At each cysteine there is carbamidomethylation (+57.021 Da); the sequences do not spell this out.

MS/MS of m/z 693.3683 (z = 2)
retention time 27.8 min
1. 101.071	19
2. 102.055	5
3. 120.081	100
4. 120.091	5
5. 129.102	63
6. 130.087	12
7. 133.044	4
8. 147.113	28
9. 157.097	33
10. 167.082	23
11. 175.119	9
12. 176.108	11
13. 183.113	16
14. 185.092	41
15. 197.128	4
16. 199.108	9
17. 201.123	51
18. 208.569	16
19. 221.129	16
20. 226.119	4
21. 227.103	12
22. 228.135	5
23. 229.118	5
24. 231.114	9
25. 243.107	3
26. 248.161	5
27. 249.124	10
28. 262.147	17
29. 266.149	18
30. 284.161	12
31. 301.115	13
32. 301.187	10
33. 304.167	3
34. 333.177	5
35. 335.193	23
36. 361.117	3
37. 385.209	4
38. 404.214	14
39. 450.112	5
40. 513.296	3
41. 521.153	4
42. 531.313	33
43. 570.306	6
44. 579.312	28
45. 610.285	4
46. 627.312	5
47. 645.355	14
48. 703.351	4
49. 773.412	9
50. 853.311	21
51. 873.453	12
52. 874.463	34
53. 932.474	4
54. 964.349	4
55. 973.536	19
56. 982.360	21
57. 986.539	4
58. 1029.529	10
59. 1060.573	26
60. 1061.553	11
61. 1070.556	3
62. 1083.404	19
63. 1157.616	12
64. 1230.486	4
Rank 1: EVPSVTQNPVSTK [99%]
Mods: none
Formula: C59H100N16O22
Precursor error: +1.6 ppm
Explained intensity: 42%
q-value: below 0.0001
From protein: MYB binding protein 1a (MYBBP1A, A0ABI8AC58)
Protein positions: 1192-1204
Species: Felis catus
Measured neutral mass: 1384.722 Da
What each peak is: [(147.113, "y1"), (248.161, "y2"), (335.193, "y3"), (531.313, "y5"), (645.355, "y6"), (773.412, "y7"), (874.463, "y8"), (973.536, "y9"), (1157.616, "y11"), (579.312, "y11^2"), (229.118, "b2"), (129.102, "y1-18"), (130.087, "y1-17"), (570.306, "y11-18^2"), (102.055, "a1"), (201.123, "a2"), (266.149, "internal VPS-18"), (284.161, "internal VPS"), (385.209, "internal PSVT"), (627.312, "internal PSVTQN"), (101.071, "Q immonium")]

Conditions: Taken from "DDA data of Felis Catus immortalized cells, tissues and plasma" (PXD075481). Source organism: Felis catus. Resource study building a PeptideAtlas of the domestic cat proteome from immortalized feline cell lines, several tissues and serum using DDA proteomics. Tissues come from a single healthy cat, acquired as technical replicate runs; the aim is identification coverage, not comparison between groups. Sample details: material: brain tissue; health: healthy. The protease here was trypsin. These are HCD spectra acquired on Q Exactive HF.